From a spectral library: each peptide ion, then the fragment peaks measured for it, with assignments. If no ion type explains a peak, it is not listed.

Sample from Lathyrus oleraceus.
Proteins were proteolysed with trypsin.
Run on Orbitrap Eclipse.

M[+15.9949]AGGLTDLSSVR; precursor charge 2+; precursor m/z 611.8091
1. mass_to_charge=86.096 | relInt=37 | id=L/I immonium
2. mass_to_charge=155.082 | relInt=66 | id=b2-CH4SO
3. mass_to_charge=175.119 | relInt=122 | id=y1
4. mass_to_charge=191.085 | relInt=539 | id=a2
5. mass_to_charge=201.123 | relInt=20 | id=internal-LS
6. mass_to_charge=212.103 | relInt=35 | id=b3-CH4SO
7. mass_to_charge=215.139 | relInt=24 | id=internal-LT
8. mass_to_charge=219.080 | relInt=362 | id=b2
9. mass_to_charge=269.125 | relInt=46 | id=b4-CH4SO
10. mass_to_charge=274.188 | relInt=26 | id=y2
11. mass_to_charge=276.102 | relInt=76 | id=b3
12. mass_to_charge=299.173 | relInt=20 | id=internal-AGGL
13. mass_to_charge=305.129 | relInt=14 | id=a4
14. mass_to_charge=329.183 | relInt=15 | id=internal-GGLT
15. mass_to_charge=333.124 | relInt=158 | id=b4
16. mass_to_charge=361.220 | relInt=66 | id=y3
17. mass_to_charge=382.210 | relInt=69 | id=b5-CH4SO
18. mass_to_charge=418.213 | relInt=123 | id=a5
19. mass_to_charge=431.225 | relInt=15 | id=y4-NH3
20. mass_to_charge=446.208 | relInt=58 | id=b5
21. mass_to_charge=448.253 | relInt=209 | id=y4
22. mass_to_charge=493.767 | relInt=17 | id=y10-H2O²⁺
23. mass_to_charge=561.337 | relInt=391 | id=y5
24. mass_to_charge=579.811 | relInt=226 | id=precursor-CH4SO²⁺
25. mass_to_charge=602.804 | relInt=66 | id=precursor-H2O²⁺
26. mass_to_charge=603.296 | relInt=49 | id=precursor-NH3²⁺
27. mass_to_charge=662.288 | relInt=17 | id=b7
28. mass_to_charge=676.364 | relInt=353 | id=y6
29. mass_to_charge=759.397 | relInt=29 | id=y7-H2O
30. mass_to_charge=777.411 | relInt=822 | id=y7
31. mass_to_charge=890.494 | relInt=198 | id=y8
32. mass_to_charge=929.512 | relInt=18 | id=y9-H2O
33. mass_to_charge=947.516 | relInt=375 | id=y9
34. mass_to_charge=986.528 | relInt=53 | id=y10-H2O
35. mass_to_charge=1004.537 | relInt=999 | id=y10
36. mass_to_charge=1057.557 | relInt=15 | id=y11-H2O
37. mass_to_charge=1075.574 | relInt=224 | id=y11
Est. probability: 0.99